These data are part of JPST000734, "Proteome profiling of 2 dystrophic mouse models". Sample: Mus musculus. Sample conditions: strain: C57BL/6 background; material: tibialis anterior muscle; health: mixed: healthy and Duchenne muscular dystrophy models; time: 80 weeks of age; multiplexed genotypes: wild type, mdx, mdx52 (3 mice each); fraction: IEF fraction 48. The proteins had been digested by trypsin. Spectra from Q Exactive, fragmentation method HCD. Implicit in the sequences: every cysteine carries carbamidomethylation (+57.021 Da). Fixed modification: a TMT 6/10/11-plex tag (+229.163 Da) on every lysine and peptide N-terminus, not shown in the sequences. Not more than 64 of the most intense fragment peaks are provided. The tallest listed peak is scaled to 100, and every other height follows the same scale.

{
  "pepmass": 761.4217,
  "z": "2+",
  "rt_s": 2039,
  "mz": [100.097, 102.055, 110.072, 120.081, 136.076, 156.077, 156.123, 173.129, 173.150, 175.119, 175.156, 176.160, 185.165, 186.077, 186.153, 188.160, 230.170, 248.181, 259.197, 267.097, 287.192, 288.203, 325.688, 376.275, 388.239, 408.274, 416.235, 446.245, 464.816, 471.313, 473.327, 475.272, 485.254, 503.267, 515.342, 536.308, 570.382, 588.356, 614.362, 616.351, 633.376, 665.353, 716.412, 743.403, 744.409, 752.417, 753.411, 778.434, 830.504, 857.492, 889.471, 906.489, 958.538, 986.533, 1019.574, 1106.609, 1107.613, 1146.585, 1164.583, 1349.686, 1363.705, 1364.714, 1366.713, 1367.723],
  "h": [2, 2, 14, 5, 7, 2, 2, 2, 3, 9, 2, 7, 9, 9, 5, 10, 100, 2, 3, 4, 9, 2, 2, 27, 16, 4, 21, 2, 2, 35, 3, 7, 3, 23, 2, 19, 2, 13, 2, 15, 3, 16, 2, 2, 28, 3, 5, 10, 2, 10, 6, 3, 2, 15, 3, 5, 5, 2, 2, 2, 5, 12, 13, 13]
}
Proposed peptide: GESIQLECK
Confidence in the match: 99%
Modified residues: only the fixed ones | Elemental formula: C59[13C]8H114N14[15N]2O21S | Backbone bonds with an ion: 8 of 8 | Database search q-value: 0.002 | From protein: Titin (Ttn, A2ASS6) | Protein's organism: Mus musculus | Observed mass: 1520.829 Da | Stretches of unproven order: none
Annotated peaks:
  376.275 y1+
  536.308 y2+
  665.353 y3+
  778.434 y4+
  906.489 y5+
  1019.574 y6+
  1106.609 y7+
  287.192 b1+
  416.235 b2+
  503.267 b3+
  616.351 b4+
  744.409 b5+
  857.492 b6+
  986.533 b7+
  889.471 y5-NH3+
  485.254 b3-H2O+
  259.197 a1+
  388.239 a2+
  475.272 a3+
  588.356 a4+
  716.412 a5+
  958.538 a7+
  752.417 precursor-H2O++
  102.055 immonium E
  230.170 whole tag
  1107.613 y7+ isotope